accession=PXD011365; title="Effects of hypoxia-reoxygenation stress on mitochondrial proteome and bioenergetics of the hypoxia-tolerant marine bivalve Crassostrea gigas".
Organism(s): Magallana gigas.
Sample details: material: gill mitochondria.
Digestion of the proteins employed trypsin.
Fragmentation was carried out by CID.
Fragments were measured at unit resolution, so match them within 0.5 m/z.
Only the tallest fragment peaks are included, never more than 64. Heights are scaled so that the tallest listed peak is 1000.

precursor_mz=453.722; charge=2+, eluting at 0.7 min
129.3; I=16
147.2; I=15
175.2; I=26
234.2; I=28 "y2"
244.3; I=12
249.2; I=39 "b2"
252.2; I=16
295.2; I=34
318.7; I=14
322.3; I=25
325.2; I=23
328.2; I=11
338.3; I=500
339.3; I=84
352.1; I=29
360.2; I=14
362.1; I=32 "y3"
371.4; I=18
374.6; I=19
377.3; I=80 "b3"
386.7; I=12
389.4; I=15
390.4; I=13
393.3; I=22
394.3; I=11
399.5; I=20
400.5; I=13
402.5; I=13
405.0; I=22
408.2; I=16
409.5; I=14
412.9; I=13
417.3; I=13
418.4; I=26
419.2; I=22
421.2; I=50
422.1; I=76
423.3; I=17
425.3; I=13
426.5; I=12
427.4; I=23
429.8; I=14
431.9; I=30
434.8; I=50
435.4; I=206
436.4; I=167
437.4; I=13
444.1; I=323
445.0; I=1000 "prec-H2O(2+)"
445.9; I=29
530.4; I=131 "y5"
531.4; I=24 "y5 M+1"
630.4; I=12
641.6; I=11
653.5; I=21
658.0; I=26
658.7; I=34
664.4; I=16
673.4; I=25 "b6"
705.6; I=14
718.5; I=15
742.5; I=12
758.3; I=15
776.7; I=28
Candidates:
1) M[+15.9949]TQPAQSK, 0.98
PTMs: oxidation on M1
Calculated mass: 905.4277 Da
Bonds covered: 4 of 7
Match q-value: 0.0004
Precursor neutral mass: 905.429 Da